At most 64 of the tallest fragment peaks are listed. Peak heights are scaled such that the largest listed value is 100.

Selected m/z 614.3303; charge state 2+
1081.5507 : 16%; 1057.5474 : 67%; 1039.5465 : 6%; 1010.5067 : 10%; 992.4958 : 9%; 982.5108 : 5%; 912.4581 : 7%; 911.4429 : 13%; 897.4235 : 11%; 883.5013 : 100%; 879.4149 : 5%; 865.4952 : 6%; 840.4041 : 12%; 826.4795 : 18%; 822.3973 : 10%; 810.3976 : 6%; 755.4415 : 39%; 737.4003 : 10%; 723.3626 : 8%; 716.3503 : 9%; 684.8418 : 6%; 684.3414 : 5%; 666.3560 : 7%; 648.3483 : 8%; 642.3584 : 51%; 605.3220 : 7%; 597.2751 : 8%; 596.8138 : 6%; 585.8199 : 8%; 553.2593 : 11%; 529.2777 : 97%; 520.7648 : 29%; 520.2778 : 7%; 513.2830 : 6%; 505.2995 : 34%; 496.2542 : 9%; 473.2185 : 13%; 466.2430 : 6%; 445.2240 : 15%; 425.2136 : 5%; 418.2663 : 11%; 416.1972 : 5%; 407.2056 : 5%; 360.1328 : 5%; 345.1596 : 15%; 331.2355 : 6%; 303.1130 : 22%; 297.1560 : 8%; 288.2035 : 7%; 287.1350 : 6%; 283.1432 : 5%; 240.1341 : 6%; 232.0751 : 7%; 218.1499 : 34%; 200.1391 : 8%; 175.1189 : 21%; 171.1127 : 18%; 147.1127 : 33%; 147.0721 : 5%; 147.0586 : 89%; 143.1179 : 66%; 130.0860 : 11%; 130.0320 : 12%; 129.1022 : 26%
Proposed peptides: {"GLC(pam)GAIHSSIAK": 0.90}
Mods: propionamide on C3; Chemical formula: C52H90N16O16S; Error: +1.6 ppm; Matched intensity: 73%; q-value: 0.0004; Protein: ATP synthase F(1) complex subunit gamma, mitochondrial (ATP5F1C, P36542); Position in protein: 101-112; Organism: Homo sapiens; Order not shown by the fragments: none
Ion assignments: y9 at 883.5013, y10(2+) at 529.2777, y10 at 1057.5474, a2 at 143.1179, y6 at 642.3584, y7 at 755.4415, y5 at 505.2995, y2 at 218.1499, y1 at 147.1127, y10-17(2+) at 520.7648, y1-18 at 129.1022, internal C(pam)GA at 303.1130, b2 at 171.1127, y8 at 826.4795, b11 at 1081.5507, b3 at 345.1596, a5 at 445.2240, b5 at 473.2185, y4 at 418.2663, y1-17 at 130.0860, b9 at 897.4235, b10 at 1010.5067, b10-18 at 992.4958, y11(2+) at 585.8199, y2-18 at 200.1391, b7 at 723.3626, internal C(pam)G at 232.0751, prec-18(2+) at 605.3220, y9-18 at 865.4952, y10-18 at 1039.5465, y3 at 331.2355, b8 at 810.3976, b9-18 at 879.4149, internal LC(pam)GA at 416.1972, internal IHSS at 425.2136, a10 at 982.5108

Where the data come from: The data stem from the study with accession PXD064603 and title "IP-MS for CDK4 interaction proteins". The sample was sourced from Homo sapiens. Recorded for this sample: strain: HEK-293T; material: cells; genotype: Flag empty vector; treatment: anti-Flag immunoprecipitation; time: 48 h after transfection; extract: Flag M2-agarose pull-down, SDS-PAGE. Enzyme used for proteolysis: trypsin. The instrument was Orbitrap Fusion Lumos, and the fragmentation method was HCD.